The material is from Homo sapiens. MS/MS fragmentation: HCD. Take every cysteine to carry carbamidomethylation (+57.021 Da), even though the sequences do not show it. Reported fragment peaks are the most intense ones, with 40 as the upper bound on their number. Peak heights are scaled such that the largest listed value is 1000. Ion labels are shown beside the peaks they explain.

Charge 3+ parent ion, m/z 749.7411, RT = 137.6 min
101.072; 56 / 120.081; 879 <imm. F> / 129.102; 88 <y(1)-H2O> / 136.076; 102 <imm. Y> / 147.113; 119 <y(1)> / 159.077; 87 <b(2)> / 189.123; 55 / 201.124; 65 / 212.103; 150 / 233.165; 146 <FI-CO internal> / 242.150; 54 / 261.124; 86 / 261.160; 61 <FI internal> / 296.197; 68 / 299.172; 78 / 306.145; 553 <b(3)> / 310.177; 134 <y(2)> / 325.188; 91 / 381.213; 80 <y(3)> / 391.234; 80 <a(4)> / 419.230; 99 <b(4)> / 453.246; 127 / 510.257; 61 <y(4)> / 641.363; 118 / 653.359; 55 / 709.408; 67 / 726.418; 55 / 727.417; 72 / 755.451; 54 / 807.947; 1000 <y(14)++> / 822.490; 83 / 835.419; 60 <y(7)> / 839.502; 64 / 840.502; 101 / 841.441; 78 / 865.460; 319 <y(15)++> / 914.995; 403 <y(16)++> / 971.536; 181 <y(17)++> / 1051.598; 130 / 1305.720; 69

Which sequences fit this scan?
TGFIVDPVSNLRLPVEEAYK
Estimated confidence: 0.99
Alternatives: -